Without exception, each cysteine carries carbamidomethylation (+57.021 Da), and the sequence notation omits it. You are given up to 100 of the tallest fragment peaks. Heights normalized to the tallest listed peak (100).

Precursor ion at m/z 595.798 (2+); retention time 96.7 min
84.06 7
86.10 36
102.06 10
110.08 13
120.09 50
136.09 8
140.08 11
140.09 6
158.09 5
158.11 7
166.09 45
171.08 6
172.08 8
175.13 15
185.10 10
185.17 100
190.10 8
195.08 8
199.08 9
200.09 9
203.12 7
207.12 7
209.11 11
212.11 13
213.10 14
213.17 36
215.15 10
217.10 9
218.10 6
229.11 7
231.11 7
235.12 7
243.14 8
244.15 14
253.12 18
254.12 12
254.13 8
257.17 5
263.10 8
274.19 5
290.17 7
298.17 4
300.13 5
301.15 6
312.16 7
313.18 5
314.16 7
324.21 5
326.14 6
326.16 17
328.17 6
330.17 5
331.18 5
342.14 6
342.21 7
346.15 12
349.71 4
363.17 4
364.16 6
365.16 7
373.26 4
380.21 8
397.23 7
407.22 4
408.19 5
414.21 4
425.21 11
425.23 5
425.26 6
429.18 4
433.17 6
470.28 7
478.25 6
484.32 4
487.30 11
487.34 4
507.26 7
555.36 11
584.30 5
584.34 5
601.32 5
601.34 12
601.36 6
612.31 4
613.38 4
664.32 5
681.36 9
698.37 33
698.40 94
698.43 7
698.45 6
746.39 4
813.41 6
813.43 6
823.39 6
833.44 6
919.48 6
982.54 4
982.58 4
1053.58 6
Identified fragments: 274.19 = y2 +VR; 373.26 = y3 +V; 487.30 = y4 +N; 601.34 = y5 +N; 698.40 = y6 +P; 349.71 = y6^2; 813.41 = y7 +D; 407.22 = y7^2; 158.09 = y1-NH3; 257.17 = y2-NH3; 470.28 = y4-NH3; 681.36 = y6-NH3
Call: ETFDPNNVVR
Confidence: very high, 99%
Modifications: none
Calculated monoisotopic mass: 1189.5728 Da
Intensity explained: 16%
Cleavages seen: 6 of 9
Residues whose order the peaks leave open: E1-F3, V9-R10

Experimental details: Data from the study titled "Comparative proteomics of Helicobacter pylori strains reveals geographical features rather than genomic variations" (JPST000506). The sample: organism: Helicobacter pylori. Protease used: trypsin.